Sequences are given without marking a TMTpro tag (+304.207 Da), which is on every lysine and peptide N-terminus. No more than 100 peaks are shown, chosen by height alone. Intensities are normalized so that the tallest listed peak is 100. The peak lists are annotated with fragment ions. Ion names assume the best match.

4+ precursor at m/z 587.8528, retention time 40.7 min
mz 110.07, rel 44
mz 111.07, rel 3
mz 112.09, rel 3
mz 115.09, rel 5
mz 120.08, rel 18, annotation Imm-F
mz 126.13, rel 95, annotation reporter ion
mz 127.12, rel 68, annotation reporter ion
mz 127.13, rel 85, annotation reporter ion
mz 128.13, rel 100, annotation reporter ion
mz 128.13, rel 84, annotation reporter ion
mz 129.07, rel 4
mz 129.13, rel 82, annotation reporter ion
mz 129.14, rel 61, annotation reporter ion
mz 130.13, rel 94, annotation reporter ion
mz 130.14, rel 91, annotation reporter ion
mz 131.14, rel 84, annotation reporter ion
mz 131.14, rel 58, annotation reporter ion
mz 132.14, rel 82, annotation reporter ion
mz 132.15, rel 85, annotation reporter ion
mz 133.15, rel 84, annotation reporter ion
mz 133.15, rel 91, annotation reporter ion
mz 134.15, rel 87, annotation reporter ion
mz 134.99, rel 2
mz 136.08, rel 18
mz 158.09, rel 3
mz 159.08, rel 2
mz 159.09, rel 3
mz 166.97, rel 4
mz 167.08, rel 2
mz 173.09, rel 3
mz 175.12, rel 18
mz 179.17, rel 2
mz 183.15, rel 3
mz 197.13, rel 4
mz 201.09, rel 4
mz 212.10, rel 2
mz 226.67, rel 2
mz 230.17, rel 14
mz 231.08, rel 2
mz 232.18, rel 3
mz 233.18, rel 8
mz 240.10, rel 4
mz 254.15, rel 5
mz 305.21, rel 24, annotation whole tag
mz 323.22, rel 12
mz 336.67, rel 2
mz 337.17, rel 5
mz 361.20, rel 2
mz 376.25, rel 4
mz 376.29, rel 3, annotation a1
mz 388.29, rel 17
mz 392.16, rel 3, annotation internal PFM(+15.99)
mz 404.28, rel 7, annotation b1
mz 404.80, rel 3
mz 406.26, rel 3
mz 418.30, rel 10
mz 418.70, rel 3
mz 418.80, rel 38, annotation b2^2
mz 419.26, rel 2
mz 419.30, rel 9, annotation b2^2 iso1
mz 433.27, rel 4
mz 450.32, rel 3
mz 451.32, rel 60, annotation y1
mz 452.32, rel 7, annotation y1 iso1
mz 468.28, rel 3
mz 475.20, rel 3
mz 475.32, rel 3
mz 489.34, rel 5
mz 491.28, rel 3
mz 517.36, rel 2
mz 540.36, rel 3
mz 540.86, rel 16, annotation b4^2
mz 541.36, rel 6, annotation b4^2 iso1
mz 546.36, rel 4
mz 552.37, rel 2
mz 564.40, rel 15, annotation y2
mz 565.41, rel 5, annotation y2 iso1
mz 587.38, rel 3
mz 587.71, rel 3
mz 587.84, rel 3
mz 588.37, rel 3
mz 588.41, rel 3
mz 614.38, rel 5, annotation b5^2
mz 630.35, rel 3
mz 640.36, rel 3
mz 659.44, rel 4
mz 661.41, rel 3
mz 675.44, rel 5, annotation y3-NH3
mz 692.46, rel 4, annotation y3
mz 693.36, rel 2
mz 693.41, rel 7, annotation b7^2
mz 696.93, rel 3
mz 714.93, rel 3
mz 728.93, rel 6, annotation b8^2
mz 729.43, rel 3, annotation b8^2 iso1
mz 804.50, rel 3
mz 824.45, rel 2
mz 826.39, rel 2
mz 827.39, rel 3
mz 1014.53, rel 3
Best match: VKPFM(+15.99)TGAAEQIK
Reliability: confident, 99%
Modifications: oxidation on M5
Calculated monoisotopic mass: 2347.3755 Da
Matched intensity: 83%
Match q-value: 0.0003
Residues whose order the peaks leave open: P3-F4, T6-G7, A9-E10

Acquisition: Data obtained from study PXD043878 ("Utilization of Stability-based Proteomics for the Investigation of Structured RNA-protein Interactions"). Sample: Homo sapiens. Sample conditions: strain: LNCaP; material: nuclear lysate. The protein sample was treated with trypsin for digestion. Which instrument and fragmentation? Orbitrap Exploris 480 and HCD.